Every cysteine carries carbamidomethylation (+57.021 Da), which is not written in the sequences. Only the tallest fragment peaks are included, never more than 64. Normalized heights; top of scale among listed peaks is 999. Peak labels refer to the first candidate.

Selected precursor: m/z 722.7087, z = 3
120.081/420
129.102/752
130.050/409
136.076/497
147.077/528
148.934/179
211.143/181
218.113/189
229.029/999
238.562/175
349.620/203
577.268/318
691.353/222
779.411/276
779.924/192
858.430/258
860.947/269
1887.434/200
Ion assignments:
- 147.077: y_1
- 218.113: y_2
- 577.268: b_5
- 858.430: b_8
- 779.411: b_14 2+
- 860.947: b_15 2+
- 130.050: y_1-NH3
- 211.143: int PL
- 120.081: imm(F)
- 136.076: imm(Y)
Putative IDs:
  KEGFDPAIVKDPLFYLDAQ (confidence 90%)
Mods: none
Elemental formula: C102H152N22O30
Precursor mass error: -0.1 ppm
Share of listed intensity explained: 53%
Cleavages seen: 6 of 18
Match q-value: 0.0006
Protein: Long-chain fatty acid transport protein 4 (SLC27A4, Q6P1M0)
Location: 603-621
Taxon: Homo sapiens
Observed mass: 2165.104 Da

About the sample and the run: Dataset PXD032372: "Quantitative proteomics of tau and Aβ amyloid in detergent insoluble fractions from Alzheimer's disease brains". Origin (species): Homo sapiens. The digestion used Lys-N. Instrument: Orbitrap Eclipse, HCD.